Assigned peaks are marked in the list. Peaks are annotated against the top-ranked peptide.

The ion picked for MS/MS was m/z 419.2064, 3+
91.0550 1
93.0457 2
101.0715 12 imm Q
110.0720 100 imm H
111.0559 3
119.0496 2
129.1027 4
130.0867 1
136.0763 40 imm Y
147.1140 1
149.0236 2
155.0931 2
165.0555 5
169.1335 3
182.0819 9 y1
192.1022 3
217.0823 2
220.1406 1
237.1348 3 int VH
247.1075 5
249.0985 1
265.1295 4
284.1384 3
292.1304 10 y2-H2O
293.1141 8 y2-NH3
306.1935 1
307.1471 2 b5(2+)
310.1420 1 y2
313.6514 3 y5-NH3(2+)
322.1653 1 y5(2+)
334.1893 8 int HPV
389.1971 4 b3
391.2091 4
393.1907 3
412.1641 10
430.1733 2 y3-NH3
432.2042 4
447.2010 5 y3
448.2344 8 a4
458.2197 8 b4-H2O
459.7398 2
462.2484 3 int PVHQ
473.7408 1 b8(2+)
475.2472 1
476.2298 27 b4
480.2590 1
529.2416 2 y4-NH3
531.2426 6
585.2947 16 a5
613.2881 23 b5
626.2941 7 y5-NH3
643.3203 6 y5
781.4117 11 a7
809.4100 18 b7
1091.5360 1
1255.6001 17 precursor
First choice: RMTSHPVHQY
Probability correct: 0.99
Formula: C54H82N18O15S
Monoisotopic mass: 1254.5928 Da
Share of listed intensity explained: 81%
Cleavages seen: 6 of 9
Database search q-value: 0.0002
Observed mass: 1254.597 Da
Order not shown by the fragments: R1-T3, P6-V7

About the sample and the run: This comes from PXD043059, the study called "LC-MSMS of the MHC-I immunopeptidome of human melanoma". The sample derives from Homo sapiens. The sample: extract: MHC class I immunoprecipitated peptides. The peptides went into the measurement without being digested by a protease. The peptides were measured on orbitrap.